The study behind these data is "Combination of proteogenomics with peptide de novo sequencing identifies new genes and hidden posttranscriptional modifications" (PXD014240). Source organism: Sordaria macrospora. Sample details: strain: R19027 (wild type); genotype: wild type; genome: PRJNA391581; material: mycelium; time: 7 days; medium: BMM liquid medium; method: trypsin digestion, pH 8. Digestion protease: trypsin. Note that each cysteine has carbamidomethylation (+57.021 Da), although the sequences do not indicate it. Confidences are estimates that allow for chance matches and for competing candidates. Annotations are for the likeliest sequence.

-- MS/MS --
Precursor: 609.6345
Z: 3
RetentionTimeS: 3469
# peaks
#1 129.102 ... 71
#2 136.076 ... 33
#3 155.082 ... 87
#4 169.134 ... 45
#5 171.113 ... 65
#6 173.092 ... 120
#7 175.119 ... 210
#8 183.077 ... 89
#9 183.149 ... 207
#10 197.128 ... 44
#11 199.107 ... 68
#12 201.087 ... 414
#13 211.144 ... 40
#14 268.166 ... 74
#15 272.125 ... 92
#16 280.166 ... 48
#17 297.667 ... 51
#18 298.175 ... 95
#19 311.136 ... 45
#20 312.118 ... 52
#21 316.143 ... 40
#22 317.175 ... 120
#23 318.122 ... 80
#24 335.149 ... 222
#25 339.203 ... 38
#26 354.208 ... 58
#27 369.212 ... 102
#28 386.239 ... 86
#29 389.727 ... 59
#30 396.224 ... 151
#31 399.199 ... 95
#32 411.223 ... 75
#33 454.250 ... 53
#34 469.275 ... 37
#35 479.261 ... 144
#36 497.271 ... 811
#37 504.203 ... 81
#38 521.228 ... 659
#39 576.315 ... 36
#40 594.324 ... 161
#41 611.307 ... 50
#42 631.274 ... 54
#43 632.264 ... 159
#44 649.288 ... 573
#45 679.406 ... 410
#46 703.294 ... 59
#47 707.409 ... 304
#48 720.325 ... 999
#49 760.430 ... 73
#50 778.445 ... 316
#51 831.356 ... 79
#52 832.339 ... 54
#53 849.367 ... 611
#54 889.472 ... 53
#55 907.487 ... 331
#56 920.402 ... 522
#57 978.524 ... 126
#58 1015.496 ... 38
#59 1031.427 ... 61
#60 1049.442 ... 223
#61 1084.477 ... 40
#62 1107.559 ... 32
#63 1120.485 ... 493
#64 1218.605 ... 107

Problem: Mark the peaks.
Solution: 720.325 -> y5, 497.271 -> b5, 521.228 -> y3, 849.367 -> y6, 649.288 -> y4, 920.402 -> y7, 1120.485 -> y9, 201.087 -> AE internal, 907.487 -> b9, 778.445 -> b8, 707.409 -> b7, 1049.442 -> y8, 335.149 -> y2, 175.119 -> y1, 183.149 -> PI-CO internal, 594.324 -> b6, 632.264 -> y4-NH3, 396.224 -> PVAQ internal, 479.261 -> b5-H2O, 978.524 -> b10, 173.092 -> AE-CO internal, 369.212 -> b4, 298.175 -> b3, 272.125 -> AEA internal, 183.077 -> AE-H2O internal, 504.203 -> y3-NH3, 318.122 -> y2-NH3, 831.356 -> y6-H2O, 411.223 -> PIAE internal, 268.166 -> PVA internal, 760.430 -> b8-H2O, 199.107 -> b2, 171.113 -> a2, 1031.427 -> y8-H2O, 703.294 -> y5-NH3, 631.274 -> y4-H2O, 832.339 -> y6-NH3, 889.472 -> b9-H2O, 611.307 -> PIAEAE internal, 280.166 -> b3-H2O, 169.134 -> PV-CO internal, 197.128 -> PV internal, 211.144 -> PI internal, 339.203 -> QPI internal, 469.275 -> a5, 576.315 -> b6-H2O, 1107.559 -> b11

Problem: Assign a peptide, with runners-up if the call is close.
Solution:
  TPVAQPIAEAEAQWCR - strong

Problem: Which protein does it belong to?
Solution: PPG1 (ppg1, Q9P3Y6), residues 17 to 32.